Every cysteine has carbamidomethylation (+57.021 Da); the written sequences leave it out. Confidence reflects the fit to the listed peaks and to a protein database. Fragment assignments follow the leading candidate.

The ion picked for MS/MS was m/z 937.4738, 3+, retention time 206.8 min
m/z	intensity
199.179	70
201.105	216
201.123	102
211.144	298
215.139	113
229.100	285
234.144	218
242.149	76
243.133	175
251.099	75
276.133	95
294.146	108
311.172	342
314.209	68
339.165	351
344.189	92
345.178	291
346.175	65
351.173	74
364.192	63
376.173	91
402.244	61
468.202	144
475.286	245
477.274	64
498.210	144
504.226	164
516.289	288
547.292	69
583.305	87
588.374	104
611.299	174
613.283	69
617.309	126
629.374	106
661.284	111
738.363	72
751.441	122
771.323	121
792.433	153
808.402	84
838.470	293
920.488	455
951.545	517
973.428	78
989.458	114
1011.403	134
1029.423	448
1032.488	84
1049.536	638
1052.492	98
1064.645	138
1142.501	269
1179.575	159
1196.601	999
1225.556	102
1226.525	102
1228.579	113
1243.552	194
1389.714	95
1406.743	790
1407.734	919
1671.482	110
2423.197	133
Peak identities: 234.14 y2 | 314.21 LLS internal | 344.19 y3-H2O | 345.18 y3-NH3 | 351.17 b3 | 475.29 y4 | 498.21 b4 | 504.23 PMFQ internal | 583.31 a5 | 588.37 y5 | 611.30 b5 | 613.28 b12-H2O++ | 617.31 PMFQL internal | 751.44 y6 | 771.32 b6 | 838.47 y7 | 951.55 y8 | 1011.40 b10-H2O | 1029.42 b10 | 1064.65 y9 | 1142.50 b11 | 1225.56 b12-H2O | 1226.53 b12-NH3 | 1243.55 b12
Proposed sequence: HVNM(+15.99)ICGGSGITPMFQLLSYILQSK, 0.99
Mods: oxidation on M4 | Mass error: +1.1 ppm | Share of listed intensity explained: 34% | Bond coverage: 14 of 24 | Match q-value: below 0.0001 | Residues the ladder does not order: H1-N3, G7-G10, P13-Q16, L22-Q23, S24-K25

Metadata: This sample is of Schistosoma mansoni origin. The sample: material: male posterior third (back end); time: adult, 45 days after mouse infection; sex: male. Digestion: trypsin.